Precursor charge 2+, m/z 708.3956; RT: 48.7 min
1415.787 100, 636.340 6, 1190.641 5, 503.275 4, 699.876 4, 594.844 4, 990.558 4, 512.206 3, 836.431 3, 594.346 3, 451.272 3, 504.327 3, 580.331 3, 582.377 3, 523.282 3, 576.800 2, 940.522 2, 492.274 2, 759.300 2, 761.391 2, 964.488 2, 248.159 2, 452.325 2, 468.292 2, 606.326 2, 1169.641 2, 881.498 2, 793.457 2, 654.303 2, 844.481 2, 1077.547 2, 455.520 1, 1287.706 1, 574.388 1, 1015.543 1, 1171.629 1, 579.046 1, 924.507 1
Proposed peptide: KPLIETQNPFTK (prob. 90%)
Modifications: none; Elemental formula: C65H106N16O19; Precursor mass error: -3.8 ppm; Share of listed intensity explained: 65%; Bond coverage: 7 of 11; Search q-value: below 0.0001; From protein: 6-phosphogluconolactonase (Fjoh_4700, A5FAR3); Position in protein: 204-215; Organism: Flavobacterium johnsoniae; Order not shown by the fragments: E5-Q7, P9-F10, T11-K12
Explained peaks:
248.159 y2
492.274 y4
606.326 y5
964.488 y8
1077.547 y9
1190.641 y10
1287.706 y11
452.325 b4
924.507 b8
793.457 b7-17
699.876 prec-17^2
1415.787 prec

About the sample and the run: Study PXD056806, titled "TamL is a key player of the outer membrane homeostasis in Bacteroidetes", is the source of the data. organism=Flavobacterium johnsoniae. The sample: medium: CYE medium. Peptides were generated by digestion with trypsin. Instrument used: timsTOF Pro.